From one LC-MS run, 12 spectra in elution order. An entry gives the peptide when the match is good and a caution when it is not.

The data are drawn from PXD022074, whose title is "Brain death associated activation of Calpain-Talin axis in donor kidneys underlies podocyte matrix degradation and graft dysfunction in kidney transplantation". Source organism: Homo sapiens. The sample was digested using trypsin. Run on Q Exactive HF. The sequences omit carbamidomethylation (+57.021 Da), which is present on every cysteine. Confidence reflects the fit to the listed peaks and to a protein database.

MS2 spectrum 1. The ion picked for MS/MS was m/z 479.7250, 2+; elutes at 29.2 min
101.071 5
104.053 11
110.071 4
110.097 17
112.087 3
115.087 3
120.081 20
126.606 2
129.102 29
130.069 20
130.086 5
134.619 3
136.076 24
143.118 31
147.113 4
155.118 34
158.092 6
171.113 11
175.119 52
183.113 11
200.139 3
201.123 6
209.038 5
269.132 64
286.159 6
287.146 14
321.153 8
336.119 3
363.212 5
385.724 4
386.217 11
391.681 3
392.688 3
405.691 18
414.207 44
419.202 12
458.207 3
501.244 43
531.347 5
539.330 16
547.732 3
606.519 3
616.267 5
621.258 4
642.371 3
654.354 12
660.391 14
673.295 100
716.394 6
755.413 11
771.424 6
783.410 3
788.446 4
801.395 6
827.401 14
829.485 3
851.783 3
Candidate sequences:
* [Delta:H(2)C(2)]-MKGDYYR: 35%
Peak annotations:
101.071 5 none
104.053 11 Imm-M
110.071 4 none
110.097 17 none
112.087 3 Imm-R-NH3
115.087 3 none
120.081 20 none
126.606 2 none
129.102 29 none
130.069 20 a1+
130.086 5 none
134.619 3 none
136.076 24 Imm-Y
143.118 31 none
147.113 4 none
155.118 34 none
158.092 6 y1-NH3+
171.113 11 none
175.119 52 y1+
183.113 11 none
200.139 3 none
201.123 6 none
209.038 5 none
269.132 64 b2-NH3+
286.159 6 b2+
287.146 14 none
321.153 8 y2-NH3+
336.119 3 internal GDY
363.212 5 none
385.724 4 none
386.217 11 none
391.681 3 none
392.688 3 y6-NH3++
405.691 18 none
414.207 44 none
419.202 12 none
458.207 3 b4+
501.244 43 y3+
531.347 5 none
539.330 16 none
547.732 3 none
606.519 3 none
616.267 5 y4+
621.258 4 b5+
642.371 3 none
654.354 12 none
660.391 14 none
673.295 100 y5+
716.394 6 none
755.413 11 none
771.424 6 none
783.410 3 none
788.446 4 none
801.395 6 y6+
827.401 14 none
829.485 3 none
851.783 3 none

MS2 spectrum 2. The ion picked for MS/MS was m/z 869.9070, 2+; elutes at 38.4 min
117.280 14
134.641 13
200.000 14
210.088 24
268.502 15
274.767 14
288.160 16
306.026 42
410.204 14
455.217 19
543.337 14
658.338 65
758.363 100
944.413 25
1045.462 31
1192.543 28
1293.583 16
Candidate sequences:
* ASSVTTFTGEPNTCPR[Methyl]: 35%
Peak annotations:
117.280 14 none
134.641 13 none
200.000 14 none
210.088 24 none
268.502 15 none
274.767 14 none
288.160 16 none
306.026 42 none
410.204 14 none
455.217 19 none
543.337 14 none
658.338 65 none
758.363 100 y6+
944.413 25 y8+
1045.462 31 y9+
1192.543 28 b12+
1293.583 16 b13+

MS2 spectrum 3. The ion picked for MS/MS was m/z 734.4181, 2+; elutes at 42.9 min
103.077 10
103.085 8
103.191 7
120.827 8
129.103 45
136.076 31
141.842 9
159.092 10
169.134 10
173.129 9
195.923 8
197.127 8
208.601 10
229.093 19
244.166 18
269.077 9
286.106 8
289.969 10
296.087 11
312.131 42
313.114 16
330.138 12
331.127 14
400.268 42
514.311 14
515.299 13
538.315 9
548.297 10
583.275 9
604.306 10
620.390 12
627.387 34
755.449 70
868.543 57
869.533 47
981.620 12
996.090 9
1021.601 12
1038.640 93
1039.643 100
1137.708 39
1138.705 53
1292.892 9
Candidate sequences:
* NNTVGLIQLN[Deamidated]RPK: 70%
Peak annotations:
103.077 10 none
103.085 8 none
103.191 7 none
120.827 8 none
129.103 45 y1-H2O+
136.076 31 none
141.842 9 none
159.092 10 none
169.134 10 none
173.129 9 none
195.923 8 none
197.127 8 none
208.601 10 none
229.093 19 b2+
244.166 18 y2+
269.077 9 none
286.106 8 none
289.969 10 none
296.087 11 none
312.131 42 b3-H2O+
313.114 16 b3-NH3+
330.138 12 b3+
331.127 14 none
400.268 42 y3+
514.311 14 none
515.299 13 y4+
538.315 9 none
548.297 10 none
583.275 9 none
604.306 10 none
620.390 12 y11++
627.387 34 none
755.449 70 none
868.543 57 none
869.533 47 y7+
981.620 12 none
996.090 9 none
1021.601 12 none
1038.640 93 none
1039.643 100 y9+
1137.708 39 none
1138.705 53 y10+
1292.892 9 none

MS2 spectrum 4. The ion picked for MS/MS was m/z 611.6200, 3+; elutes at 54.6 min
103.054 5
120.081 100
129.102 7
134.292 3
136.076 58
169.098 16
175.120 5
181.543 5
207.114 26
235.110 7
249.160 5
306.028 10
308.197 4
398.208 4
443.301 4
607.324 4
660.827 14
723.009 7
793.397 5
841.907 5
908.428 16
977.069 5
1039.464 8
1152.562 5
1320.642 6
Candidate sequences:
* FSGGYPALMDCMNKLK with an M+1 precursor: 85%
Peak annotations:
103.054 5 none
120.081 100 Imm-F
129.102 7 y1-H2O+
134.292 3 none
136.076 58 Imm-Y
169.098 16 internal PA
175.120 5 none
181.543 5 none
207.114 26 a2+
235.110 7 b2+
249.160 5 none
306.028 10 none
308.197 4 none
398.208 4 none
443.301 4 none
607.324 4 none
660.827 14 y11++
723.009 7 none
793.397 5 b8+
841.907 5 none
908.428 16 y7+
977.069 5 none
1039.464 8 b10+
1152.562 5 y9+
1320.642 6 y11+

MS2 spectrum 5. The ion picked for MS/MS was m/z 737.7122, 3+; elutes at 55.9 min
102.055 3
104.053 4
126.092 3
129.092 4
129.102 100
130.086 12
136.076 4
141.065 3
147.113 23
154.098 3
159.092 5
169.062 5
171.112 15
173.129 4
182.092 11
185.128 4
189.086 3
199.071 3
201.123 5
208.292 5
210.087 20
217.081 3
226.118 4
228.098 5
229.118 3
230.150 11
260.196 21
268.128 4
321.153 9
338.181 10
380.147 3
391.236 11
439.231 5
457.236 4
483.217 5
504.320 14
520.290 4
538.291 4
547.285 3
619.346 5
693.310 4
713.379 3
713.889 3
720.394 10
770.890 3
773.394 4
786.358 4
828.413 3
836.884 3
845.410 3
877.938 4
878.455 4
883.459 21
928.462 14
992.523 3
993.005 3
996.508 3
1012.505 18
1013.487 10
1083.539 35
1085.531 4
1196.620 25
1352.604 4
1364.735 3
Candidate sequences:
* [Acetyl]-ANKTVDDTKLAEYTDLMLK: 85%
Peak annotations:
102.055 3 Imm-E
104.053 4 Imm-M
126.092 3 none
129.092 4 none
129.102 100 y1-H2O+
130.086 12 y1-NH3+
136.076 4 Imm-Y
141.065 3 none
147.113 23 y1+
154.098 3 none
159.092 5 none
169.062 5 none
171.112 15 none
173.129 4 internal TV-CO
182.092 11 none
185.128 4 internal LA
189.086 3 internal DT-CO
199.071 3 internal DT-H2O
201.123 5 internal TV
208.292 5 none
210.087 20 b2-H2O+
217.081 3 internal DT
226.118 4 none
228.098 5 b2+
229.118 3 internal DL
230.150 11 internal KT
260.196 21 y2+
268.128 4 none
321.153 9 none
338.181 10 b3-H2O+
380.147 3 internal YTD
391.236 11 y3+
439.231 5 b4-H2O+
457.236 4 b4+
483.217 5 none
504.320 14 y4+
520.290 4 none
538.291 4 b5-H2O+
547.285 3 none
619.346 5 y5+
693.310 4 none
713.379 3 y12++
713.889 3 none
720.394 10 y6+
770.890 3 y13++
773.394 4 none
786.358 4 b7+
828.413 3 y14++
836.884 3 none
845.410 3 b15-H2O++
877.938 4 y15++
878.455 4 none
883.459 21 y7+
928.462 14 y16++
992.523 3 y17++
993.005 3 none
996.508 3 none
1012.505 18 y8+
1013.487 10 none
1083.539 35 y9+
1085.531 4 none
1196.620 25 y10+
1352.604 4 none
1364.735 3 none

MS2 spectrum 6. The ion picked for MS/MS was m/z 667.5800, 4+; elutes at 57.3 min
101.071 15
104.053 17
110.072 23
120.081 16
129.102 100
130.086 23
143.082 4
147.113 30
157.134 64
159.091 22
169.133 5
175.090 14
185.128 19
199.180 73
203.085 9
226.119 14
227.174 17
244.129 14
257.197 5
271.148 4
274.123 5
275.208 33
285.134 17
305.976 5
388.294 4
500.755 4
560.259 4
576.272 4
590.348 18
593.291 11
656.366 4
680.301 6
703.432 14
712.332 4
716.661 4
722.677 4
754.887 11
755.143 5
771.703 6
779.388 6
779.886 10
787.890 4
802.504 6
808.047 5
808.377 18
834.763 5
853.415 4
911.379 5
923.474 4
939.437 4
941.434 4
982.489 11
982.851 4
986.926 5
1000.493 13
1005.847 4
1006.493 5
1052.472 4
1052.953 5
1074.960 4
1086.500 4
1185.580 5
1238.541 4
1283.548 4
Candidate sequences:
* LIQFHFHWGSLDGQGSEHTVDKK with an M+1 precursor: 70%
* LIQ[Deamidated]FHFHWGSLDGQGSEHTVDKK: 10%
Peak annotations (best match):
101.071 15 Imm-Q
104.053 17 none
110.072 23 Imm-H
120.081 16 Imm-F
129.102 100 y1-H2O+
130.086 23 y1-NH3+
143.082 4 none
147.113 30 y1+
157.134 64 none
159.091 22 Imm-W
169.133 5 none
175.090 14 none
185.128 19 none
199.180 73 a2+
203.085 9 none
226.119 14 none
227.174 17 b2+
244.129 14 none
257.197 5 y2-H2O+
271.148 4 none
274.123 5 none
275.208 33 y2+
285.134 17 none
305.976 5 none
388.294 4 none
500.755 4 y9++
560.259 4 internal QFHF
576.272 4 none
590.348 18 y5+
593.291 11 y11++
656.366 4 none
680.301 6 none
703.432 14 none
712.332 4 none
716.661 4 none
722.677 4 none
754.887 11 none
755.143 5 none
771.703 6 none
779.388 6 y15++
779.886 10 y15++ isotope
787.890 4 none
802.504 6 none
808.047 5 none
808.377 18 none
834.763 5 none
853.415 4 b15-H2O++
911.379 5 none
923.474 4 b7+
939.437 4 none
941.434 4 none
982.489 11 y9-H2O+
982.851 4 none
986.926 5 none
1000.493 13 y9+
1005.847 4 none
1006.493 5 none
1052.472 4 none
1052.953 5 none
1074.960 4 none
1086.500 4 none
1185.580 5 y11+
1238.541 4 none
1283.548 4 none

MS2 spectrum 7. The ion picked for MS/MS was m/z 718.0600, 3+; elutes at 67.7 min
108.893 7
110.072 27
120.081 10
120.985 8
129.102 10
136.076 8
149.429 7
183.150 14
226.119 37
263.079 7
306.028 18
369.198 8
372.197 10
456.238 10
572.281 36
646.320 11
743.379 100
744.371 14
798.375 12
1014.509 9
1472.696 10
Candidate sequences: none found

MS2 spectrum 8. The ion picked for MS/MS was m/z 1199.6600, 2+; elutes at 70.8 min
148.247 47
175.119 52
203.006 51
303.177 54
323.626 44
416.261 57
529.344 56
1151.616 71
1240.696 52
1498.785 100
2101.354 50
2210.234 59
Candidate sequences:
* LLDETLTLEEADLQNAVIIQR with an M+1 precursor: 90%
Peak annotations:
148.247 47 none
175.119 52 y1+
203.006 51 none
303.177 54 y2+
323.626 44 none
416.261 57 y3+
529.344 56 y4+
1151.616 71 none
1240.696 52 y11+
1498.785 100 y13+
2101.354 50 none
2210.234 59 none

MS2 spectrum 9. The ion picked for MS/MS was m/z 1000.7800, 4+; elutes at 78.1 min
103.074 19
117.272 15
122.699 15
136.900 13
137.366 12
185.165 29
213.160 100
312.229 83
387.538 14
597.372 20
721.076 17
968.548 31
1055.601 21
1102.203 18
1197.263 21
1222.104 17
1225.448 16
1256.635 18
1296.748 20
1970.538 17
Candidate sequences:
* VIVVWVGTN[Deamidated]NHENTAEEVAGGIEAIVQLINTRQPQAK with an M+1 precursor: 40%
* VIVVWVGTNNHEN[Deamidated]TAEEVAGGIEAIVQLINTRQPQAK with an M+1 precursor: 5%
* VIVVWVGTNN[Deamidated]HENTAEEVAGGIEAIVQLINTRQPQAK with an M+1 precursor: 5%
* VIVVWVGTNNHENTAEEVAGGIEAIVQLINTRQPQAK with an M+2 precursor: 5%
A deamidated peptide is hard to tell from a heavier isotope of the unmodified one.
Peak annotations (best match):
103.074 19 none
117.272 15 none
122.699 15 none
136.900 13 none
137.366 12 none
185.165 29 a2+
213.160 100 b2+
312.229 83 b3+
387.538 14 none
597.372 20 b5+
721.076 17 none
968.548 31 y18++
1055.601 21 y9+
1102.203 18 none
1197.263 21 none
1222.104 17 none
1225.448 16 none
1256.635 18 none
1296.748 20 y11+
1970.538 17 none

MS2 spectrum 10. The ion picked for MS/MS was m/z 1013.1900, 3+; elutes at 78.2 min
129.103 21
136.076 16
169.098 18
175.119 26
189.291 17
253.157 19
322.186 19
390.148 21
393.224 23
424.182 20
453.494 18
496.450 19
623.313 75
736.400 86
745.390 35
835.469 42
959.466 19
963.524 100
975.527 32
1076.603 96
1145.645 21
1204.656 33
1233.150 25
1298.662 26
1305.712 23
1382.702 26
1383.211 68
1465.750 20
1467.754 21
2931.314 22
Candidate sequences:
* SANPAMQLDRFIQVCTQLQVLTEAFR with an M+1 precursor: 80%
* SAN[Deamidated]PAMQLDRFIQVCTQLQVLTEAFR: 20%
A deamidated peptide is hard to tell from a heavier isotope of the unmodified one.
Peak annotations (best match):
129.103 21 none
136.076 16 none
169.098 18 internal PA
175.119 26 y1+
189.291 17 none
253.157 19 none
322.186 19 y2+
390.148 21 none
393.224 23 y3+
424.182 20 b5-NH3+
453.494 18 none
496.450 19 none
623.313 75 y5+
736.400 86 y6+
745.390 35 none
835.469 42 y7+
959.466 19 none
963.524 100 y8+
975.527 32 none
1076.603 96 y9+
1145.645 21 none
1204.656 33 y10+
1233.150 25 y20++
1298.662 26 y21++
1305.712 23 y11+
1382.702 26 y23++
1383.211 68 y23++ isotope
1465.750 20 y12+
1467.754 21 none
2931.314 22 none

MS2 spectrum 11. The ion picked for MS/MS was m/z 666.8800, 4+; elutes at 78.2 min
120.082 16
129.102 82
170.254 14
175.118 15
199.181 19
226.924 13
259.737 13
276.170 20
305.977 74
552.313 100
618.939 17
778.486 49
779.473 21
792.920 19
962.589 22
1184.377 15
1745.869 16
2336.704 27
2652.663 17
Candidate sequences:
* KVPALKDGDFTLTESVAILLYLTR with an M+1 precursor: 60%
Peak annotations:
120.082 16 Imm-F
129.102 82 none
170.254 14 none
175.118 15 y1+
199.181 19 none
226.924 13 none
259.737 13 none
276.170 20 y2+
305.977 74 none
552.313 100 y4+
618.939 17 none
778.486 49 y6+
779.473 21 none
792.920 19 b15-H2O++
962.589 22 y8+
1184.377 15 none
1745.869 16 none
2336.704 27 none
2652.663 17 none

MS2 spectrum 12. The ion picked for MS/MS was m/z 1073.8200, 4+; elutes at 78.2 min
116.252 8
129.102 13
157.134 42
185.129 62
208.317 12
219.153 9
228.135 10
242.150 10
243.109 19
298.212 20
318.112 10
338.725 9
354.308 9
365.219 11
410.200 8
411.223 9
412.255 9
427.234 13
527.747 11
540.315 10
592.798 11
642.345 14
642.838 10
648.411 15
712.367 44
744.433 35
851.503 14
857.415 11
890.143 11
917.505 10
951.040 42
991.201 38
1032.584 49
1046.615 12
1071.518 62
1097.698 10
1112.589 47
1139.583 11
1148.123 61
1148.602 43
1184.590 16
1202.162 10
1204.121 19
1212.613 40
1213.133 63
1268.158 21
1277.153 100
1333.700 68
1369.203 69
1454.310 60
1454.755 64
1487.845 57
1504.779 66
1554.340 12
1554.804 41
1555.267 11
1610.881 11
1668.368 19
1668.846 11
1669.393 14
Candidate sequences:
* LAINQGMEVDLVTGLAIEEACYAQTIPTKDRLEGLLAFK with an M+1 precursor: 99%
Peak annotations:
116.252 8 none
129.102 13 y1-H2O+
157.134 42 a2+
185.129 62 b2+
208.317 12 none
219.153 9 none
228.135 10 internal IN
242.150 10 internal GLA
243.109 19 internal NQ
298.212 20 b3+
318.112 10 internal GME
338.725 9 none
354.308 9 none
365.219 11 y3+
410.200 8 none
411.223 9 none
412.255 9 b4+
427.234 13 none
527.747 11 none
540.315 10 b5+
592.798 11 none
642.345 14 none
642.838 10 none
648.411 15 y6+
712.367 44 none
744.433 35 y13++
851.503 14 y15++
857.415 11 b8+
890.143 11 none
917.505 10 none
951.040 42 y17++
991.201 38 none
1032.584 49 y18++
1046.615 12 y9+
1071.518 62 b10+
1097.698 10 none
1112.589 47 y19++
1139.583 11 y20-NH3++
1148.123 61 y20++
1148.602 43 none
1184.590 16 b11+
1202.162 10 none
1204.121 19 y21-NH3++
1212.613 40 y21++
1213.133 63 none
1268.158 21 y22-H2O++
1277.153 100 y22++
1333.700 68 y23++
1369.203 69 y24++
1454.310 60 none
1454.755 64 none
1487.845 57 y13+
1504.779 66 y27++
1554.340 12 y28++
1554.804 41 b15+
1555.267 11 none
1610.881 11 y29++
1668.368 19 y30++
1668.846 11 none
1669.393 14 none